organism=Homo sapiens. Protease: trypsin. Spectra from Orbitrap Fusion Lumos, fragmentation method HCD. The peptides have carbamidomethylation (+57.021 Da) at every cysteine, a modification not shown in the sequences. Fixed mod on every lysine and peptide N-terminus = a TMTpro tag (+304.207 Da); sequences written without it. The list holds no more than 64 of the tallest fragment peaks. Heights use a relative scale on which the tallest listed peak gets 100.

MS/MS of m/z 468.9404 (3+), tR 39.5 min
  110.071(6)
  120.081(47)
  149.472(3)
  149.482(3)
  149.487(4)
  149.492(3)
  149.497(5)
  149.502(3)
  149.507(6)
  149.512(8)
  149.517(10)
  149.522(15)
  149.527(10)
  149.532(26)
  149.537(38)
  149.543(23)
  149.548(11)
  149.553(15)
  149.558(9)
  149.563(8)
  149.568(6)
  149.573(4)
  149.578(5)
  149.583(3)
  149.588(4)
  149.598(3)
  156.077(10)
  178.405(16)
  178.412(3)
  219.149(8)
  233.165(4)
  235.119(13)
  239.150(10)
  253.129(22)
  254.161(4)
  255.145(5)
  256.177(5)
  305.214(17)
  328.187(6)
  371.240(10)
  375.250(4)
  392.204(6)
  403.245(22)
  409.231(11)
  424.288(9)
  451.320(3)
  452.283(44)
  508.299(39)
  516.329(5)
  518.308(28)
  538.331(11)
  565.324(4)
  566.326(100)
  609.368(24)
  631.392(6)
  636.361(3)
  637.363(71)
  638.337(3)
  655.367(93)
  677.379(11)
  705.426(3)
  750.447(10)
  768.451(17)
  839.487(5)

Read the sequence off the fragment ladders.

From precursor m/z 468.9404 and charge 3+, the neutral mass comes to 1403.799 Da.

y-ion series, C-terminus onward, starting at 19.018 (water plus a proton):
y1 156.077: +137.059 = H
y2 253.129: +97.052 = P
y3 409.231: +156.102 = R
y4 508.299: +99.068 = V
y5 655.367: +147.068 = F
y6 768.451: +113.084 = L/I
y7 839.487: +71.036 = A
From the final y ion to the full peptide (MH+): 565.32 = a gap that could be F + N, after taking off the terminal +304.21

b ions: N-terminus first, starting mass one proton (1.007):
b1 452.283: +451.276 = F with the terminal +304.21
b2 566.326: +114.043 = N
b3 637.363: +71.037 = A
b4 750.447: +113.084 = L/I

The peptide FNALFVRPH is the match, with a theoretical mass of 1403.800 Da. Telling L from I takes more than these masses.

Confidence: very strong
Matched peaks: imm H at 110.071, imm F at 120.081, y1+ at 156.077, y2-H2O+ at 235.119, y2+ at 253.129, int. RP at 254.161, int. VR at 256.177, tag ion at 305.214, y5++ at 328.187, y3-NH3+ at 392.204, int. FVR at 403.245, y3+ at 409.231, a1+ at 424.288, b1+ at 452.283, y4+ at 508.299, int. LFVR at 516.329, a2+ at 538.331, b2+ at 566.326, a3+ at 609.368, b3+ at 637.363, y5-NH3+ at 638.337, y5+ at 655.367, b4+ at 750.447, y6+ at 768.451, y7+ at 839.487